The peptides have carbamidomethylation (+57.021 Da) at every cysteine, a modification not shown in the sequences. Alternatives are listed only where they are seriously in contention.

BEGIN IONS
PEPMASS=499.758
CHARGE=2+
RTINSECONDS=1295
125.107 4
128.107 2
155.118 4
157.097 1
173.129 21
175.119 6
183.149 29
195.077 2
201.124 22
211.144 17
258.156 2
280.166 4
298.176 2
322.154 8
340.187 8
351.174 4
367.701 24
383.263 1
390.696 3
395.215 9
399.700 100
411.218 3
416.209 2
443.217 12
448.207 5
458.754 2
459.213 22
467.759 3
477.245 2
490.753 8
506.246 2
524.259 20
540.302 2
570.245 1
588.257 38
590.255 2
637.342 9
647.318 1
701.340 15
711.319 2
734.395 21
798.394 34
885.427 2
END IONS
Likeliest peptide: LSPLEHM(+15.99)R 99%
Molecular formula: C42H71N13O13S | Monoisotopic mass: 997.5015 Da | Backbone bonds with an ion: 7 of 7
Peak labels: 175.119 is y1, 322.154 is y2, 459.213 is y3, 588.257 is y4, 701.340 is y5, 351.174 is y5++, 798.394 is y6, 399.700 is y6++, 885.427 is y7, 443.217 is y7++, 201.124 is b2, 298.176 is b3, 540.302 is b5, 258.156 is y2-CH4SO, 395.215 is y3-CH4SO, 524.259 is y4-CH4SO, 570.245 is y4-H2O, 637.342 is y5-CH4SO, 734.395 is y6-CH4SO, 367.701 is y6-CH4SO++, 390.696 is y6-H2O++, 411.218 is y7-CH4SO++, 280.166 is b3-H2O, 173.129 is a2, 467.759 is precursor-CH4SO++, 490.753 is precursor-H2O++, 183.149 is PL-CO internal, 211.144 is PL internal, 340.187 is PLE internal, 477.245 is PLEH internal

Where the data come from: organism=Homo sapiens. Protease: trypsin. The fragmentation method was HCD.